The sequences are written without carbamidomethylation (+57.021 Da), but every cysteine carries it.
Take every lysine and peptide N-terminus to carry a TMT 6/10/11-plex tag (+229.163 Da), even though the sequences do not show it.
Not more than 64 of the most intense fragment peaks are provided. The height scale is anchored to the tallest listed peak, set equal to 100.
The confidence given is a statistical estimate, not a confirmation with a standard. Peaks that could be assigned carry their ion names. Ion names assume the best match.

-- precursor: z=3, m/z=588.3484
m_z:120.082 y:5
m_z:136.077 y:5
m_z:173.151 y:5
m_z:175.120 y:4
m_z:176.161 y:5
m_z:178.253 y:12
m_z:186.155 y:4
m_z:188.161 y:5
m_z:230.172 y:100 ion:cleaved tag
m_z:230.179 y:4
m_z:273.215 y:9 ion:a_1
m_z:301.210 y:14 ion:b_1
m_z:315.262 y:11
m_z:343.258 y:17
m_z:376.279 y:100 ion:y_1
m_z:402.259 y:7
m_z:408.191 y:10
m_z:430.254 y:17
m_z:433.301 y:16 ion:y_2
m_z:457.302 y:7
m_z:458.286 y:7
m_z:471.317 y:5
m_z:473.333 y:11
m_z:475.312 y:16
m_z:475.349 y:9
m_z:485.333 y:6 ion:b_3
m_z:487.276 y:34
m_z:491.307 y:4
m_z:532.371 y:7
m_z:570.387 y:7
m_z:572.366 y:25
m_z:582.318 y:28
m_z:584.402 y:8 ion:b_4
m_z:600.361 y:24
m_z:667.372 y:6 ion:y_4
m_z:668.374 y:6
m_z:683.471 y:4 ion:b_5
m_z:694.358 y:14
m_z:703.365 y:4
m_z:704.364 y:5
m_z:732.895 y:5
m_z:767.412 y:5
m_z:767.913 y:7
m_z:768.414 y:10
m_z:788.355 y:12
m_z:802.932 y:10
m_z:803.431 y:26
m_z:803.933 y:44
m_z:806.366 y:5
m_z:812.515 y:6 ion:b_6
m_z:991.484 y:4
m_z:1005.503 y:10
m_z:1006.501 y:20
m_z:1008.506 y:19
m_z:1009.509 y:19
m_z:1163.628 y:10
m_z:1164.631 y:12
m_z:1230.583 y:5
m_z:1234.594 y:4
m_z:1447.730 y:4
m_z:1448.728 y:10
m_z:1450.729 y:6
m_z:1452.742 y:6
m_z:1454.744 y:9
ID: ALAVVEVNASM[Oxidation]GK (99%)
Mods: oxidation on M11 | Calculated monoisotopic mass: 1762.0065 Da | Precursor mass error: +9.6 ppm | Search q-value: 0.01 | From protein: L-serine dehydratase (Dhaf_3835, B8FS63) | Protein positions: 96-108 | Organism: Desulfitobacterium hafniense | Residues the ladder does not order: L2-A3, V7-A9, S10-M11

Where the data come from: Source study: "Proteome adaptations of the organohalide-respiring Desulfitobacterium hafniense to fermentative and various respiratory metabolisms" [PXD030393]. The sample under study is from Desulfitobacterium hafniense DCB-2. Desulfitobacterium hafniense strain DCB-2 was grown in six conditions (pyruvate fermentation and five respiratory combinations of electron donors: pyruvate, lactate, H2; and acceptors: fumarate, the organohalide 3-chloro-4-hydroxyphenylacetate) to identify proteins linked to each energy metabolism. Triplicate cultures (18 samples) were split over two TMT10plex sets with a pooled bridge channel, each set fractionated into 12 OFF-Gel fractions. Sample details: strain: DCB-2; material: cells; extract: OFF-Gel peptide fraction; fraction: 06. The peptides result from digestion with trypsin. Acquisition details: instrument Orbitrap Fusion Lumos, fragmentation HCD.